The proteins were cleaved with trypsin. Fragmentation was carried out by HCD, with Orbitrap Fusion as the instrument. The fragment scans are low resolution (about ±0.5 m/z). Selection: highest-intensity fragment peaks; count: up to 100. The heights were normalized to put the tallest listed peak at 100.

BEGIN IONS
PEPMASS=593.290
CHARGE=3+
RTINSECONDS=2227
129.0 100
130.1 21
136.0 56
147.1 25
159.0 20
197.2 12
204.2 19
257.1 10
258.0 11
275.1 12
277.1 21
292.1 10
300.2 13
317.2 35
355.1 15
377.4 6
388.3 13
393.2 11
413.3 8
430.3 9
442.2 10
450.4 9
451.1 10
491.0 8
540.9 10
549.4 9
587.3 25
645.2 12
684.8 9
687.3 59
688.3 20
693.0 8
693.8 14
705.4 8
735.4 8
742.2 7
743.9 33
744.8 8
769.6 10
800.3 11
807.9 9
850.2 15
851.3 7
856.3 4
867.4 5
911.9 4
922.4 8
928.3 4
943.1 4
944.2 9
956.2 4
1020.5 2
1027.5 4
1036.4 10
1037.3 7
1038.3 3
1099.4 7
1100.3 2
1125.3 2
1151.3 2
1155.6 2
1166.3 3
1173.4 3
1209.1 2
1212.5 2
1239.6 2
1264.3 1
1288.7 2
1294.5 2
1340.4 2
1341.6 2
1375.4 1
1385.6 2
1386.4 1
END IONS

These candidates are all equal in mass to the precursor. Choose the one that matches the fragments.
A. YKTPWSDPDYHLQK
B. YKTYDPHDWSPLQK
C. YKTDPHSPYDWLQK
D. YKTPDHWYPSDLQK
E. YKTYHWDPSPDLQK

Answer: D, YKTPDHWYPSDLQK. b and y ion matches: 14 for A, 11 for B, 14 for C, 19 for D and 13 for E.

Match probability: 99%
Peak assignments:
y1+ 147.1
y2+ 275.1
y3+ 388.3
y6+ 687.3
y8+ 1036.4
y9+ 1173.4
y10+ 1288.7
y10++ 645.2
y10+++ 430.3
y11+ 1385.6
y11++ 693.8
y12++ 743.9
b2+ 292.1
b3+ 393.2
b3++ 197.2
b6+ 742.2
b7+ 928.3
y1-H2O+ 129.0
y2-H2O+ 257.1
y2-NH3+ 258.0
imm. Y 136.0
imm. W 159.0
y6+ isotope 688.3
y8+ isotope 1037.3
y11+ isotope 1386.4